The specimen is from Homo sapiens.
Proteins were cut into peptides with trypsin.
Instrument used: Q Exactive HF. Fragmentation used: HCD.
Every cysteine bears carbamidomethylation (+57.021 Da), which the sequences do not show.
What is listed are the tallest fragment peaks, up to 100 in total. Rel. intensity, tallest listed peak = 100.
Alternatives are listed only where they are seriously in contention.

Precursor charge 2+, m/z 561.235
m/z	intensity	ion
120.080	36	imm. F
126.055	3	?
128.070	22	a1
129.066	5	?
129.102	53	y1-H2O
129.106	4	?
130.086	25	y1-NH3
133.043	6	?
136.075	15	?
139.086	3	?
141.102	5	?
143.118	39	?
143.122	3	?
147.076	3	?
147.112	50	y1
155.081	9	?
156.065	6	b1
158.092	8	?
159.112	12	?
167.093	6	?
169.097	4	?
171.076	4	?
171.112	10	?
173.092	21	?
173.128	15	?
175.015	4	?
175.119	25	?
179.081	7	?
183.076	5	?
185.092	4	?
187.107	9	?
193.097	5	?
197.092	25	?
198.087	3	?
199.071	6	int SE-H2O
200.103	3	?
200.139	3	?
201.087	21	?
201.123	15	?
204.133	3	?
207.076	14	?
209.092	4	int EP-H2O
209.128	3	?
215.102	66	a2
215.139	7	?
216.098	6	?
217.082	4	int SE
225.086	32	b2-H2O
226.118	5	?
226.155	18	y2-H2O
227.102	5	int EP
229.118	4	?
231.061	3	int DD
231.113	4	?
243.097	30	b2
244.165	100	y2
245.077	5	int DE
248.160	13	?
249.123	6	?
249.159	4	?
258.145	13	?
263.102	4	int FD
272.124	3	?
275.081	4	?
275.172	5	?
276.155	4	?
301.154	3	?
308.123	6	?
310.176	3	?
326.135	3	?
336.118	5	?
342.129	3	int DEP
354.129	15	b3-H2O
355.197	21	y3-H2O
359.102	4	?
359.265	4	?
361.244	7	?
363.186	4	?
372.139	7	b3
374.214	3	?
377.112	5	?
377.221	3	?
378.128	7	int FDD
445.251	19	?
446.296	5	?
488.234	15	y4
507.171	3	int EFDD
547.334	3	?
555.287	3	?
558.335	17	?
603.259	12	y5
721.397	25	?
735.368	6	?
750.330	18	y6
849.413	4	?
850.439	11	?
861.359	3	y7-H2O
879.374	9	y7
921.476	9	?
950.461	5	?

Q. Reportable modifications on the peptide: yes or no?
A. Yes (an acetaldehyde adduct on the N-terminus).

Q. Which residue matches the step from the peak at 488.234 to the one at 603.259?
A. The match is aspartate (D): gap 115.025, residue mass 115.027.

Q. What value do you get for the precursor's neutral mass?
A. Computed: 1120.455 Da. Method: (m/z − 1.00728) × 2.

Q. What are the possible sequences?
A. [Delta:H(2)C(2)]-ESEFDDEPK
Assignment confidence: highly likely
Other contenders: none close

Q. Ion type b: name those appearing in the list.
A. b1, b2 and b3.